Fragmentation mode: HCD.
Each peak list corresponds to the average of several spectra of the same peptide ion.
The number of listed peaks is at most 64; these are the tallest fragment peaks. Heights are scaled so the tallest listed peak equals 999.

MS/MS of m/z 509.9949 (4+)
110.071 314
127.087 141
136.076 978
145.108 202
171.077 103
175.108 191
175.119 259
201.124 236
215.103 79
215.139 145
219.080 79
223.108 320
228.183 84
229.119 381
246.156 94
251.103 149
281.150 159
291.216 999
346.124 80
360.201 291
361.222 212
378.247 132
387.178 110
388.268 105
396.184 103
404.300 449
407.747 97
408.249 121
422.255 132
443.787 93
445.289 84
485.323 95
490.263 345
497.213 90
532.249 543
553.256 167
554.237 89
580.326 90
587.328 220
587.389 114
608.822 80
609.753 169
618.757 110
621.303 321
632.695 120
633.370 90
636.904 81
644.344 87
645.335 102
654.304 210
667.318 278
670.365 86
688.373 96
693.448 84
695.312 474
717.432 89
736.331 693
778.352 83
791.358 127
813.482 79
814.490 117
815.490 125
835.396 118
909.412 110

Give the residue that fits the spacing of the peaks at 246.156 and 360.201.
The spacing of 114.045 matches asparagine (N), whose residue mass is 114.043.

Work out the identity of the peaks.
y1 +R = 175.119, y4 +C[+57.0215]FA = 553.256, y5 +T = 654.304, y6 +H = 791.358, y6^2 = 396.184, y8^2 +SD = 497.213, y9^2 +N = 554.237, y10^2 +E = 618.757, b1 +[+144.1021]-T = 246.156, b2 +N = 360.201, b4 +IN = 587.328, b5 +T = 688.373, y6-18^2 = 387.178, y10-18^2 = 609.753, b5-18 = 670.365, a3 = 445.289, immonium H = 110.071, cleaved tag = 145.108

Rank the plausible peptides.
[+144.1021]-TNINTLENSDHTC[+57.0215]FAR (prob. 99%)

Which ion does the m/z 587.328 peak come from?
Ion: b4. m/z: 587.328. Corresponds to the first 4 residues (TNIN), charge 1+.

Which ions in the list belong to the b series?
b1, b2, b4 and b5.